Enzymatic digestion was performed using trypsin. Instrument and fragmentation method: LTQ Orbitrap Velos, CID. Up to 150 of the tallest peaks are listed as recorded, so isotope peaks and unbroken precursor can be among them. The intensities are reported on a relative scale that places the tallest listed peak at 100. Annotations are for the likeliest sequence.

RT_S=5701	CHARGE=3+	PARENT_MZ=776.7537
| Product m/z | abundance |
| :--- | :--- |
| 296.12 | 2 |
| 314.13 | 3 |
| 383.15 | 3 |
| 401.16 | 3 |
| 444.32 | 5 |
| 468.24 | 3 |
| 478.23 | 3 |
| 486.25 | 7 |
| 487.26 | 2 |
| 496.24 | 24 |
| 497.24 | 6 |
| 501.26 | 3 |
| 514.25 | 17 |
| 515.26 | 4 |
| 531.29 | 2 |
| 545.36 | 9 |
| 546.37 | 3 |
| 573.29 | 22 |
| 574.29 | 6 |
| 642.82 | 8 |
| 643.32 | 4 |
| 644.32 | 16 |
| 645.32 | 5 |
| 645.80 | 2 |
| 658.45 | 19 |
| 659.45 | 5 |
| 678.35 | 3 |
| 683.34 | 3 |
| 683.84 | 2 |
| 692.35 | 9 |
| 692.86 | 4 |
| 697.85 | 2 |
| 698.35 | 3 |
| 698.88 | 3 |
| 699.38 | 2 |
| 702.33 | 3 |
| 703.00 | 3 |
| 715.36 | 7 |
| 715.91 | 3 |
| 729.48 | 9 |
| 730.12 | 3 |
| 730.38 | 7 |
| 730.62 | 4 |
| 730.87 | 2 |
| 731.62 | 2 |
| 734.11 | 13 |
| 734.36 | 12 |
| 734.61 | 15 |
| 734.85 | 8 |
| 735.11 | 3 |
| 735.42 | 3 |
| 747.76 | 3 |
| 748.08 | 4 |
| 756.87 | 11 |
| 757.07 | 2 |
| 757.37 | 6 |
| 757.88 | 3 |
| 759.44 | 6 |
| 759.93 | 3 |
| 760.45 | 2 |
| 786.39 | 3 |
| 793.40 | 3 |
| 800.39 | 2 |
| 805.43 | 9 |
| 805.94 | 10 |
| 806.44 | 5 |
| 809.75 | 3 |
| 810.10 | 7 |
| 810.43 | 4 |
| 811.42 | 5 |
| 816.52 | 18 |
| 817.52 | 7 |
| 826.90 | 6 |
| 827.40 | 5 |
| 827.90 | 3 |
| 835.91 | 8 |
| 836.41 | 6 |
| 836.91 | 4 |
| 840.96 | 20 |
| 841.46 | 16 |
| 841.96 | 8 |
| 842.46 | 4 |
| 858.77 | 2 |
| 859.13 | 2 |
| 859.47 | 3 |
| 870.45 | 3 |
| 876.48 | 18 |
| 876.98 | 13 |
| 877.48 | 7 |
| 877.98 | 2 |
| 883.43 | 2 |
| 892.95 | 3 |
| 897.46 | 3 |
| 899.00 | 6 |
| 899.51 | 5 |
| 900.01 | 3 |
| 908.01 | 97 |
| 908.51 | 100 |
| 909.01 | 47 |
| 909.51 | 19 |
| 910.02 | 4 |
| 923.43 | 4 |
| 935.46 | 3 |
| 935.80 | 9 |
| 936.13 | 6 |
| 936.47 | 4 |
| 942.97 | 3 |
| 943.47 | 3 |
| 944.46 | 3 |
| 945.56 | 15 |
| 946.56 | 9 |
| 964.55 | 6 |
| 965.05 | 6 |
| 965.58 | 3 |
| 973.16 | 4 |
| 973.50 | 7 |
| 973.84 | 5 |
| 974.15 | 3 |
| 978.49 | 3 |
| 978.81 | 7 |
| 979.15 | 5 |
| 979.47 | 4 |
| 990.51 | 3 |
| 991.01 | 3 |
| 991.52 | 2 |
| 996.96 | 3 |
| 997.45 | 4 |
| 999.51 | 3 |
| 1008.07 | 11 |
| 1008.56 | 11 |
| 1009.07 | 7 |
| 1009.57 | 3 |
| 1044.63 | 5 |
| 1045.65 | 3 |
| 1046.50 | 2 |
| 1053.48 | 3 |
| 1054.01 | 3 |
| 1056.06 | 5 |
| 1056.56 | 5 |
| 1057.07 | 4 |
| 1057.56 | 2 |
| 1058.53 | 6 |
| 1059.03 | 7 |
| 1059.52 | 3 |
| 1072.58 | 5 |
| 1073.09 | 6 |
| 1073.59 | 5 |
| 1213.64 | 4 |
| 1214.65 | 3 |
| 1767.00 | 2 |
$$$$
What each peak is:
296.12,b3-H2O
314.13,b3
383.15,b4-H2O
401.16,b4
444.32,y4
486.25,a5
487.26,a5 M+1
496.24,b5-H2O
497.24,b5-H2O M+1
514.25,b5
515.26,b5 M+1
545.36,y5
546.37,y5 M+1
642.82,b12++
643.32,b12++ M+1
658.45,y6
659.45,y6 M+1
683.34,b13-H2O++
683.84,b13-H2O++ M+1
692.35,b13++
692.86,b13++ M+1
715.91,y13++
729.48,y7
756.87,b14++
757.37,b14++ M+1
757.88,b14++ M+2
793.40,b8-H2O
800.39,b15++
811.42,b8
816.52,y8
817.52,y8 M+1
826.90,b16-H2O++
827.40,b16-H2O++ M+1
835.91,b16++
836.41,b16++ M+1
836.91,b16++ M+2
899.00,y17-H2O++
899.51,y17-H2O++ M+1
900.01,y17-H2O++ M+2
908.01,y17++
908.51,y17++ M+1
909.01,y17++ M+2
909.51,y17++ M+3
942.97,b18++
943.47,b18++ M+1
945.56,y9
946.56,y9 M+1
964.55,y18++
965.05,y18++ M+1
990.51,b19-H2O++
991.01,b19-H2O++ M+1
991.52,b19-H2O++ M+2
999.51,b19++
1008.07,y19++
1008.56,y19++ M+1
1009.07,y19++ M+2
1009.57,y19++ M+3
1044.63,y10
1056.06,b20++
1056.56,b20++ M+1
1057.07,b20++ M+2
1072.58,y20++
1073.09,y20++ M+1
1073.59,y20++ M+2
Top hit: SPESLPTVSKEEVESAITLLAK (prob. 99%)
PTMs: none | Chemical formula: C102H174N24O37 | Calculated monoisotopic mass: 2327.2472 Da | Explained intensity: 59% | Backbone bonds with an ion: 15 of 21